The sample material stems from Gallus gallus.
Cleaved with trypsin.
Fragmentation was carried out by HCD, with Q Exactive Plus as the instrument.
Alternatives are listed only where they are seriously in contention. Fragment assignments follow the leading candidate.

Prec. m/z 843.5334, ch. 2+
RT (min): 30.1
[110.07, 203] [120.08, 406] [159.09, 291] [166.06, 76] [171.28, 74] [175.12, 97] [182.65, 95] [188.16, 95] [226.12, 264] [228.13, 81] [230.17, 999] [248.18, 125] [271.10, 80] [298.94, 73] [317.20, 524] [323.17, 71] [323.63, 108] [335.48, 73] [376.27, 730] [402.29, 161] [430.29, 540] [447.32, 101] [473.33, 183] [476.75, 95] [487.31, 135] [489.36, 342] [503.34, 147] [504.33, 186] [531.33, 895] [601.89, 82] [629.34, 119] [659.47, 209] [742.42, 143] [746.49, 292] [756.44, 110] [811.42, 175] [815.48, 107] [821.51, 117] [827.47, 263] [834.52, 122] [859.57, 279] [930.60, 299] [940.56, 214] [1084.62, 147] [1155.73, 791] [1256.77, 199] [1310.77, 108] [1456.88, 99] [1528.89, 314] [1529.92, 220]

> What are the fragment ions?
226.12 = int PQ, 230.17 = intact tag, 317.20 = b1, 376.27 = y1, 402.29 = a2, 430.29 = b2, 489.36 = y2, 503.34 = a3, 531.33 = b3, 659.47 = y4, 746.49 = y5, 756.44 = b5, 827.47 = b6, 834.52 = p-H2O++, 859.57 = y6, 930.60 = y7, 940.56 = b7, 1084.62 = b9, 1155.73 = y9, 1256.77 = y10, 1310.77 = b11

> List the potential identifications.
(tmt)-SITPQALSGIIK(tmt) (confident)

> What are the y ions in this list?
y1, y2, y4, y5, y6, y7, y9 and y10.

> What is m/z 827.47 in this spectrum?
m/z 827.47, ion b6, the first 6 residues (SITPQA), charge 1+.

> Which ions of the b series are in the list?
b1, b2, b3, b5, b6, b7, b9 and b11.